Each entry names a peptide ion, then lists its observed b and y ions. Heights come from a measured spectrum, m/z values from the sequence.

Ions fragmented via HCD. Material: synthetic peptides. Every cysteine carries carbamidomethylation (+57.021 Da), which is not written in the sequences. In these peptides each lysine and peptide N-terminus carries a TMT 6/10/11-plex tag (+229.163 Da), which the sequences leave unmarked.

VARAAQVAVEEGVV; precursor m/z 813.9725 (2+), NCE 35
118.086 20 "y1"
217.155 30 "y2"
329.239 30 "b1"
400.276 10 "b2"
463.293 100 "b7^2+"
498.811 370 "b8^2+"
548.345 320 "b9^2+"
556.377 10 "b3"
612.867 549 "b10^2+"
677.388 470 "b11^2+"
698.451 20 "b5"
705.899 999 "b12^2+"
755.433 200 "b13^2+"
826.510 40 "b6"
925.578 50 "b7"
996.615 100 "b8"
1095.684 80 "b9"
1224.726 70 "b10"
1298.706 10 "y13"
1353.769 40 "b11"
1410.790 90 "b12"

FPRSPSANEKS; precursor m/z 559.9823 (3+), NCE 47
315.700 270 "b3^2+"
377.239 999 "b1"
451.258 70 "b6^2+"
463.308 370 "y2"
543.798 80 "b8^2+"
592.350 130 "y3"
608.320 110 "b9^2+"
651.354 160 "y10^2+"
706.393 230 "y4"
777.430 160 "y5"
864.462 140 "y6"
961.515 110 "y7"
1048.547 100 "y8"
1086.589 90 "b8"
1215.632 80 "b9"

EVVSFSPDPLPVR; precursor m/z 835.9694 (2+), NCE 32
175.119 40 "y1"
359.213 90 "b1"
371.240 30 "y3"
458.281 110 "b2"
557.350 110 "b3"
581.377 999 "y5"
644.382 70 "b4"
791.450 60 "b5"
793.457 20 "y7"
878.482 100 "b6"
880.489 20 "y8"
1027.557 20 "y9"
1090.562 460 "b8"
1114.589 40 "y10"
1213.658 40 "y11"
1300.699 20 "b10"
1312.726 30 "y12"